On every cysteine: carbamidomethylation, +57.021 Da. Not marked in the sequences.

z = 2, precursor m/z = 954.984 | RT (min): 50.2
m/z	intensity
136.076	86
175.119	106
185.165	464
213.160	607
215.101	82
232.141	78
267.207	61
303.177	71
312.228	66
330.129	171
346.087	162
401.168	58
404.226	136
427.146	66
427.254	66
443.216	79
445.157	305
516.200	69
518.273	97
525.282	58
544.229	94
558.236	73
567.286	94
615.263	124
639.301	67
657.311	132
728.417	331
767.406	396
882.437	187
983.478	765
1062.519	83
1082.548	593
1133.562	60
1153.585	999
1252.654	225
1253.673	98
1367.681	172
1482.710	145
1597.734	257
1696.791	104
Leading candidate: VLVDDDVAVTDSLYTAGR (prob. 99%)
Elemental formula: C82H133N21O31; Calculated monoisotopic mass: 1907.9476 Da; Intensity explained: 85%; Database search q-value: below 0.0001; Neutral mass: 1907.953 Da; Residues the ladder does not order: V1-L2, S12-L13
Marked peaks: 136.076: Imm-Y, 175.119: y1, 185.165: a2, 213.160: b2, 215.101: VD internal, 232.141: y2, 303.177: y3, 312.228: b3, 330.129: VDD internal, 346.087: DDD internal, 401.168: DDVA internal, 404.226: y4, 427.254: b4, 443.216: LVDD internal, 445.157: VDDD internal, 567.286: y5, 639.301: b6-H2O, 657.311: b6, 767.406: y7, 882.437: y8, 983.478: y9, 1082.548: y10, 1153.585: y11, 1252.654: y12, 1367.681: y13, 1482.710: y14, 1597.734: y15, 1696.791: y16

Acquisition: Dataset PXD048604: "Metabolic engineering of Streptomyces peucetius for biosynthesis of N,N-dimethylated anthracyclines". The sample was obtained from Streptomyces peucetius subsp. caesius. Digestion protease: trypsin. MS instrument: Q Exactive HF | fragmentation: HCD.